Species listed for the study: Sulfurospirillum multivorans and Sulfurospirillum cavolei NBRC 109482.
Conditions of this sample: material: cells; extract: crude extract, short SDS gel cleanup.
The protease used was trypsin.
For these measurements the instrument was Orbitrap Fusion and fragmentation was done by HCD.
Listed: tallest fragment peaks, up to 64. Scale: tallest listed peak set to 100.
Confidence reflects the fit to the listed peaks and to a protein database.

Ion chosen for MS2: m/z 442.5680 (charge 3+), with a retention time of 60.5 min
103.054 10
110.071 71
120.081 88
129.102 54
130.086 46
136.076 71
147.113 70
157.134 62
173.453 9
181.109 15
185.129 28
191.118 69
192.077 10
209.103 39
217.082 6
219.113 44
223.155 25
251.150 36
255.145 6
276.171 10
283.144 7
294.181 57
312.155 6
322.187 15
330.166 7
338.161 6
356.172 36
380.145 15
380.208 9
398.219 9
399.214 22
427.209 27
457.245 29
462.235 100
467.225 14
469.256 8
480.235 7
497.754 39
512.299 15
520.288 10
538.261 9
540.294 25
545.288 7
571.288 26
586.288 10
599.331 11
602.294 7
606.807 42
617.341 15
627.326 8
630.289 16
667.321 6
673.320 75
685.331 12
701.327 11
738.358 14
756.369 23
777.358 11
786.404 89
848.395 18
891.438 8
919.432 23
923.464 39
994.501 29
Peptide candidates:
* IAFAHLSEYFK [very strong, 99%]
Mods: none
Chemical formula: C65H92N14O16
Precursor mass error: +0.5 ppm
Matched intensity: 82%
Neutral mass: 1324.682 Da
Residues whose order the peaks leave open: none
Interpreted peaks:
110.071  immonium H
120.081  immonium F
129.102  y1-H2O
130.086  y1-NH3
136.076  immonium Y
147.113  y1
157.134  a2
181.109  int. AH-CO
185.129  b2
191.118  int. AF-CO
209.103  int. AH
217.082  int. SE
219.113  int. AF
223.155  int. HL-CO
251.150  int. HL
276.171  y2-H2O
294.181  y2
312.155  int. LSE-H2O
322.187  int. AHL
330.166  int. LSE
356.172  int. FAH
380.145  int. SEY
427.209  int. AFAH
457.245  y3
462.235  y7++
467.225  int. HLSE
469.256  int. FAHL
497.754  y8++
512.299  a5
540.294  b5
571.288  y9++
586.288  y4
606.807  y10++
673.320  y5
786.404  y6
923.464  y7
994.501  y8